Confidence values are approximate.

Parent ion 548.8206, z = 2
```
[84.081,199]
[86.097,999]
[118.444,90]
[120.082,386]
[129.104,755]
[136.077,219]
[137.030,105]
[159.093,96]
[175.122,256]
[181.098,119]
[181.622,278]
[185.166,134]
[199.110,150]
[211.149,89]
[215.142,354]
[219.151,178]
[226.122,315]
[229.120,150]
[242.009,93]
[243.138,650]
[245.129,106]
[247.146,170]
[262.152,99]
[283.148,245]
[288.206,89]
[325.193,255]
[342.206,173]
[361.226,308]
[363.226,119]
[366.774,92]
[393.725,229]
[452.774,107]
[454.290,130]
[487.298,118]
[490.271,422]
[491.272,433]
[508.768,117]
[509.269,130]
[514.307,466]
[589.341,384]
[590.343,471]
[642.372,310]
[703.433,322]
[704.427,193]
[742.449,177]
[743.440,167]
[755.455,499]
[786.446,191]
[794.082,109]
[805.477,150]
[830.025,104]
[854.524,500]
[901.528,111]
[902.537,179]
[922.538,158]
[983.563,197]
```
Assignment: IEVLQPEIR
Reliability: secure, 99%
Lower-ranked matches: nothing close
Calculated mass: 1095.6288 Da
Error: -2.0 ppm
Bond coverage: 7 of 8
Stretches of unproven order: P6-E7
Fragment ions:
```
[84.081,199] [unassigned]
[86.097,999] [imm. L/I]
[118.444,90] [unassigned]
[120.082,386] [unassigned]
[129.104,755] [unassigned]
[136.077,219] [unassigned]
[137.030,105] [unassigned]
[159.093,96] [unassigned]
[175.122,256] [y1]
[181.098,119] [unassigned]
[181.622,278] [unassigned]
[185.166,134] [unassigned]
[199.110,150] [unassigned]
[211.149,89] [unassigned]
[215.142,354] [a2]
[219.151,178] [unassigned]
[226.122,315] [unassigned]
[229.120,150] [unassigned]
[242.009,93] [unassigned]
[243.138,650] [b2]
[245.129,106] [unassigned]
[247.146,170] [unassigned]
[262.152,99] [unassigned]
[283.148,245] [unassigned]
[288.206,89] [y2]
[325.193,255] [unassigned]
[342.206,173] [b3]
[361.226,308] [unassigned]
[363.226,119] [unassigned]
[366.774,92] [unassigned]
[393.725,229] [unassigned]
[452.774,107] [unassigned]
[454.290,130] [unassigned]
[487.298,118] [unassigned]
[490.271,422] [unassigned]
[491.272,433] [unassigned]
[508.768,117] [unassigned]
[509.269,130] [unassigned]
[514.307,466] [y4]
[589.341,384] [unassigned]
[590.343,471] [unassigned]
[642.372,310] [y5]
[703.433,322] [unassigned]
[704.427,193] [unassigned]
[742.449,177] [unassigned]
[743.440,167] [unassigned]
[755.455,499] [y6]
[786.446,191] [unassigned]
[794.082,109] [unassigned]
[805.477,150] [unassigned]
[830.025,104] [unassigned]
[854.524,500] [y7]
[901.528,111] [unassigned]
[902.537,179] [unassigned]
[922.538,158] [b8]
[983.563,197] [y8]
```

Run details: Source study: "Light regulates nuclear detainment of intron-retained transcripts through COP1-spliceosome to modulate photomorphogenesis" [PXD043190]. The biological material was derived from Arabidopsis thaliana. The peptides come from proteins digested with trypsin. Instrument used: Orbitrap Fusion. Fragmentation used: HCD.